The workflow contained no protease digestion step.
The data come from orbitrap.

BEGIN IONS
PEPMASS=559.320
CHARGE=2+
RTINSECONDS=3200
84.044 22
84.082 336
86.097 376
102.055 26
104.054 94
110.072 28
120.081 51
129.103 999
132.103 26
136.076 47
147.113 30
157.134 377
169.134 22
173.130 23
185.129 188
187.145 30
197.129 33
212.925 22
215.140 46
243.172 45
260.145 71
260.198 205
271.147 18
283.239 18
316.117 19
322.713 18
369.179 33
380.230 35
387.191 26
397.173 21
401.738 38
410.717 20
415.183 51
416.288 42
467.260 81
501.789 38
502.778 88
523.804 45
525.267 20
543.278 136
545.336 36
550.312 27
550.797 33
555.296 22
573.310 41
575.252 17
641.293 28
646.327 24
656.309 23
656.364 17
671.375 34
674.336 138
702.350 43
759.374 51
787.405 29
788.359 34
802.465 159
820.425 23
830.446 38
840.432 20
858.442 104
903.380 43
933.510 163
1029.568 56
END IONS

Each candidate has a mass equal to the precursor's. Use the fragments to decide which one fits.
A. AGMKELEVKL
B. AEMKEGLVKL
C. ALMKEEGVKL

Candidate C, ALMKEEGVKL.

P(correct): 99%
Interpreted peaks:
132.103: y1
260.198: y2
416.288: y4
545.336: y5
802.465: y7
401.738: y7²⁺
933.510: y8
467.260: y8²⁺
523.804: y9²⁺
185.129: b2
573.310: b5
702.350: b6
759.374: b7
858.442: b8
243.172: y2-NH3
656.364: y6-H2O
1029.568: y9-NH3
555.296: b5-H2O
840.432: b8-H2O
157.134: a2
830.446: a8
550.312: parent-H2O²⁺
260.145: internal MK
316.117: internal EEG
369.179: internal KEE-H2O
387.191: internal KEE
415.183: internal EEGV
84.044: immonium E-H2O
84.082: immonium K-NH3
86.097: immonium L/I
102.055: immonium E
104.054: immonium M